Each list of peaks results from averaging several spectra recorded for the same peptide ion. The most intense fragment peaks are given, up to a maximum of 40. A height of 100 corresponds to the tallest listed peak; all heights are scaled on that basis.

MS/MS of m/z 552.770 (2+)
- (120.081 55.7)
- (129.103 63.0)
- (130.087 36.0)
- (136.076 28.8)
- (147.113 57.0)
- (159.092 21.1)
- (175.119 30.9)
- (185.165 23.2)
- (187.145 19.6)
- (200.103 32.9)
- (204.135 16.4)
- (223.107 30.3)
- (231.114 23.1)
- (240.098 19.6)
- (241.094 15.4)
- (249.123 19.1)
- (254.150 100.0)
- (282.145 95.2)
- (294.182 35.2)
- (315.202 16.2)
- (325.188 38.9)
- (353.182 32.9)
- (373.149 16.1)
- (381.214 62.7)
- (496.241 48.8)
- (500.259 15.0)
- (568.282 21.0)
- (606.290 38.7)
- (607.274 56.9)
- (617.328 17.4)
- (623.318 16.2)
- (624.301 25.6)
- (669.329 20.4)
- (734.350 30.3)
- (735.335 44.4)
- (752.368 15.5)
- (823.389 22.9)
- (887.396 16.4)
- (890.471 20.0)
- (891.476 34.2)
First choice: Q(pyro)GIAQQN(deam)SFK
Certainty: firm, 99%
Calculated monoisotopic mass: 1103.5247 Da
Backbone bonds with an ion: 7 of 9
Stretches of unproven order: Q1-I3
Ions assigned: [(147.11, "y(1)"), (294.18, "y(2)"), (381.21, "y(3)"), (496.24, "y(4)"), (624.30, "y(5)"), (823.39, "y(7)"), (282.15, "b(3)"), (353.18, "b(4)"), (129.10, "y(1)-H2O"), (130.09, "y(1)-NH3"), (606.29, "y(5)-H2O"), (607.27, "y(5)-NH3"), (734.35, "y(6)-H2O"), (735.34, "y(6)-NH3"), (254.15, "a(3)"), (325.19, "a(4)"), (200.10, "internal AQ"), (120.08, "imm. F")]

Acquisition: Sample species: Escherichia coli. For these spectra the fragmentation method was HCD.